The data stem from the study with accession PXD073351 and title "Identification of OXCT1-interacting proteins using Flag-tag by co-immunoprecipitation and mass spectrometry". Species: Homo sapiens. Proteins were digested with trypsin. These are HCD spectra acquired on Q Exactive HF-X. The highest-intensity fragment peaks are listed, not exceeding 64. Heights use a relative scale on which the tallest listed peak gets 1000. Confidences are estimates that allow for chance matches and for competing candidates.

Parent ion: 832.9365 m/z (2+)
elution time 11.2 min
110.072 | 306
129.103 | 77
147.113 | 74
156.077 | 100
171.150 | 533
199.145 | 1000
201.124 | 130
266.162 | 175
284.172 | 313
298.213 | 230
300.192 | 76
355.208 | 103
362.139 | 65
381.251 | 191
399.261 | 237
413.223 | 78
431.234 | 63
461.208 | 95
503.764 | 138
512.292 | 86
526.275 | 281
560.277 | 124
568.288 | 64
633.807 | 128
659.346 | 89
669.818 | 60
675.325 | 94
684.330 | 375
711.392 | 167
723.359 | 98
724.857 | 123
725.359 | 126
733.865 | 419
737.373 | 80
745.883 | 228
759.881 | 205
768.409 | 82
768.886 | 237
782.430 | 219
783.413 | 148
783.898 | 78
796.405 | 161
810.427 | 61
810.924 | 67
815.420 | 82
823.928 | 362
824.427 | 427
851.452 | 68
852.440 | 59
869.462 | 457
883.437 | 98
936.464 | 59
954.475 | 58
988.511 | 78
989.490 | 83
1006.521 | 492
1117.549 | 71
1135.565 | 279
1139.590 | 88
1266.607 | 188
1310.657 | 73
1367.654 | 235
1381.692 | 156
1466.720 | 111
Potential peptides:
  VVVTMEHSAK[Carbamidomethyl]GNAHK - more likely than not
Precursor neutral mass: 1663.858 Da
Identified fragments: 110.07 is immonium H | 129.10 is y1-H2O | 147.11 is y1 | 171.15 is a2 | 199.15 is b2 | 201.12 is int. VT | 266.16 is y2-H2O | 284.17 is y2 | 298.21 is b3 | 300.19 is int. VVT | 355.21 is y3 | 362.14 is int. TME | 381.25 is b4-H2O | 399.26 is b4 | 431.23 is int. VVTM | 461.21 is int. VTME | 503.76 is y9++ | 512.29 is b5-H2O | 526.28 is y5 | 568.29 is y10++ | 633.81 is y11++ | 659.35 is b6 | 675.33 is y12-H2O++ | 684.33 is y12++ | 711.39 is y6 | 724.86 is y13-H2O++ | 725.36 is y13-H2O++ iso1 | 733.87 is y13++ | 759.88 is b14++ | 768.41 is a7 | 782.43 is y7 | 796.41 is b7 | 823.93 is precursor-H2O++ | 824.43 is precursor-NH3++ | 851.45 is y8-H2O | 852.44 is y8-NH3 | 869.46 is y8 | 883.44 is b8 | 936.46 is b9-H2O | 954.48 is b9 | 988.51 is y9-H2O | 989.49 is y9-NH3 | 1006.52 is y9 | 1117.55 is y10-H2O | 1135.57 is y10 | 1139.59 is b10 | 1266.61 is y11 | 1310.66 is b12 | 1367.65 is y12 | 1381.69 is b13 | 1466.72 is y13